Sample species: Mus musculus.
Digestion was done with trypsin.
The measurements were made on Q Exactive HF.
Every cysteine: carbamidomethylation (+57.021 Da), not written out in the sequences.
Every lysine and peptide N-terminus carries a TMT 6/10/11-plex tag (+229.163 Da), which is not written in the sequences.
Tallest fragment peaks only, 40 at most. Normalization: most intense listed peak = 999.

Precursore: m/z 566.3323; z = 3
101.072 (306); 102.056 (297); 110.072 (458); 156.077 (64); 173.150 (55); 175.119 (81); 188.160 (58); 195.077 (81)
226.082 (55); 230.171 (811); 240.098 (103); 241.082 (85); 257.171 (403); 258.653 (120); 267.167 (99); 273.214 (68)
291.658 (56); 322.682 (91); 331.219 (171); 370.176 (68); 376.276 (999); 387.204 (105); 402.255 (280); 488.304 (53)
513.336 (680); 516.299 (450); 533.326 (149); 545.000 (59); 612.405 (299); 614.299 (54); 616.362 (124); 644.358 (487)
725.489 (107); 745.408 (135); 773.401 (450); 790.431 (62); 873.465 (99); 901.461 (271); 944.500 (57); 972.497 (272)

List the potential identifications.
TANQEQAIVHK (almost certain, 99%)

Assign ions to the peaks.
[(101.072, "imm Q"), (102.056, "imm E"), (110.072, "imm H"), (230.171, "cleaved tag"), (257.171, "y_2++"), (331.219, "b_1+"), (376.276, "y_1+"), (402.255, "b_2+"), (488.304, "a_3+"), (513.336, "y_2+"), (516.299, "b_3+"), (612.405, "y_3+"), (616.362, "a_4+"), (644.358, "b_4+"), (725.489, "y_4+"), (745.408, "a_5+"), (773.401, "b_5+"), (873.465, "a_6+"), (901.461, "b_6+"), (944.500, "a_7+"), (972.497, "b_7+")]

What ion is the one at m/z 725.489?
At m/z 725.489: y_4+, corresponding to the last 4 residues (IVHK), charge 1+.